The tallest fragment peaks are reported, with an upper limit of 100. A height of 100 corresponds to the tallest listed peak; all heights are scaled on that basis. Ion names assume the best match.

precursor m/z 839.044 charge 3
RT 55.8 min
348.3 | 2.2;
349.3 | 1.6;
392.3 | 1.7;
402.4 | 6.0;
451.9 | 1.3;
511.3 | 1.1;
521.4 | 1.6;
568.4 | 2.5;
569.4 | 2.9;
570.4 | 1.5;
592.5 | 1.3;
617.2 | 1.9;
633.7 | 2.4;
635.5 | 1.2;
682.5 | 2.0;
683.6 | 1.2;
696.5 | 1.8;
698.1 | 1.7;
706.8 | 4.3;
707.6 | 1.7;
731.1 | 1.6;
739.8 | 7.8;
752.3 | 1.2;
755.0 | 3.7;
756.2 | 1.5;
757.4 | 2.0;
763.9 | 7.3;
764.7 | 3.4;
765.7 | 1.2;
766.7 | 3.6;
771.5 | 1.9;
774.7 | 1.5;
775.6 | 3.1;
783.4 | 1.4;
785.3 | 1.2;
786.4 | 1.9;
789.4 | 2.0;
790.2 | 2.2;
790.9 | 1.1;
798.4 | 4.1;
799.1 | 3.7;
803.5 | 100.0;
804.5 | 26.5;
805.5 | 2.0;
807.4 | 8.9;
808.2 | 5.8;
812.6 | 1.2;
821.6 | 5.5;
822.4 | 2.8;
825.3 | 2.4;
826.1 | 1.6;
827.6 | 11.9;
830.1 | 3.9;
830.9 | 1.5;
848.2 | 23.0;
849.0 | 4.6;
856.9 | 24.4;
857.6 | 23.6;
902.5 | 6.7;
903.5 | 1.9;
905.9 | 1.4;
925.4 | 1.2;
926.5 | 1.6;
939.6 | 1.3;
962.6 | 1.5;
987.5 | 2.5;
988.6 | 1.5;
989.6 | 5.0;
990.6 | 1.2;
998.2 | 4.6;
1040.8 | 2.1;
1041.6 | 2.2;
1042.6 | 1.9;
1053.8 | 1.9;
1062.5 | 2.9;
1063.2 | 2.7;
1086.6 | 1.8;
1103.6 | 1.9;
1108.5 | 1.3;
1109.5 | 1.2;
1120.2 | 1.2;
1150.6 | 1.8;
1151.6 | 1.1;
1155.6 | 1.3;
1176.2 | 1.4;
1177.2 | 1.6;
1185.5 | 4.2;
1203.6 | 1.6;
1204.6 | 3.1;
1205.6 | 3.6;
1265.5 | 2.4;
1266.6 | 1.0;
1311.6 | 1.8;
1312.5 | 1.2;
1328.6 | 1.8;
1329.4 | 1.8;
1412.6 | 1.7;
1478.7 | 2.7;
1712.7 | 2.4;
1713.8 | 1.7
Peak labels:
803.5 → y7+
402.4 → y7++
902.5 → y8+
989.6 → y9+
987.5 → b9+
1265.5 → b11+
633.7 → b11++
763.9 → b13++
807.4 → b14++
1712.7 → b15+
856.9 → b15++
998.2 → b18++
1062.5 → b19++
755.0 → b13-H2O++
798.4 → b14-H2O++
848.2 → b15-H2O++
804.5 → y7+ iso1
903.5 → y8+ iso1
988.6 → b9+ iso1
990.6 → y9+ iso1
1266.6 → b11+ iso1
1713.8 → b15+ iso1
Likeliest peptide: ATAYHNLSEYDFNSVPNAENMK [almost certain]
Mods: none; Bonds covered: 7 of 21; From protein: 6,7-dimethyl-8-ribityllumazine synthase (ribH, A0A0P0EY33); Residues: 2-23; Neutral mass: 2514.110 Da

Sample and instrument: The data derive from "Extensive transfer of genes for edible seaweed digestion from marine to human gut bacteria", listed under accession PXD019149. Sample species: Bacteroides thetaiotaomicron. Sample conditions: strain: 3731. The proteins had been digested by trypsin. Instrument: LTQ Orbitrap Classic (fragmentation by CID). Expect fragment mass errors of up to 0.5 m/z.